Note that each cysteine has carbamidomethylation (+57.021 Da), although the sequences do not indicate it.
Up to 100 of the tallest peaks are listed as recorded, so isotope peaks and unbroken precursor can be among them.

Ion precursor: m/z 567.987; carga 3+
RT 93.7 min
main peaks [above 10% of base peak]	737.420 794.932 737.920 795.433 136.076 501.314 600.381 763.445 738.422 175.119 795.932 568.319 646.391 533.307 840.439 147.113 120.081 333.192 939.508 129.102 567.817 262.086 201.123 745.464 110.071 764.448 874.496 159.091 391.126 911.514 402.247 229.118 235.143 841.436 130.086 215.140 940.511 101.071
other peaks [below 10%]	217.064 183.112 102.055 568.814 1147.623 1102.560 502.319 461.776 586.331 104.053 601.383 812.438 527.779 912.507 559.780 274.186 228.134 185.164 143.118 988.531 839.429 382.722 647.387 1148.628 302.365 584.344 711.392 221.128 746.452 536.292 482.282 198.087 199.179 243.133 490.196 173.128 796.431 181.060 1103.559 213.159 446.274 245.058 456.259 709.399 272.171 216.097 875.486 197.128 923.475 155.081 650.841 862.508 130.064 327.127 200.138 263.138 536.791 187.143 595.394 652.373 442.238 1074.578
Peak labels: 175.12: y1 +R, 274.19: y2 +V, 402.25: y3 +Q, 501.31: y4 +V, 600.38: y5 +V, 763.45: y6 +Y, 862.51: y7 +V, 1147.62: y10 +PGM, 737.42: y13++ +GLR, 794.93: y14++ +D, 229.12: b2 +ID, 652.37: b6, 709.40: b7 +G, 840.44: b8 +M, 939.51: b9 +V, 1102.56: b10 +Y, 201.12: a2, 812.44: a8, 911.51: a9, 1074.58: a10, 155.08: PG internal, 200.14: VQ-CO internal, 228.13: VQ internal, 235.14: VY-CO internal, 263.14: VY internal, 442.24: DGLR internal, 101.07: immonium Q, 104.05: immonium M, 136.08: immonium Y, 502.32: y4 isotope, 601.38: y5 isotope, 737.92: y13++ isotope, 738.42: y13++ 2nd isotope, 764.45: y6 isotope, 795.43: y14++ isotope, 795.93: y14++ 2nd isotope, 796.43: y14++ 3rd isotope, 841.44: b8 isotope, 912.51: a9 isotope, 940.51: b9 isotope, 1103.56: b10 isotope, 1148.63: y10 isotope
Best match: IDGLRPGMVYVVQVR
How sure: 0.99
PTMs: none; Monoisotopic mass: 1700.9396 Da; Bond coverage: 12 of 14; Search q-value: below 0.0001; Order not shown by the fragments: G3-R5
Likely also present: M[Oxidation]NEVISLWK/2 at m/z 568.29, with 147.11: y1, 262.09: b2, 333.19: y2, 391.13: b3, 446.27: y3, 490.20: b4, 533.31: y4, 646.39: y5, 745.46: y6, 874.50: y7, 988.53: y8

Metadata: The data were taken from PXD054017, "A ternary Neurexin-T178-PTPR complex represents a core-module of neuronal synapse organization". Species listed for the study: Mus musculus and Rattus norvegicus. Sample details: material: brain membrane fraction; treatment: none (input membranes); method: Q Exactive HF-X, HCD top25. Digestion: trypsin. Fragmentation = HCD.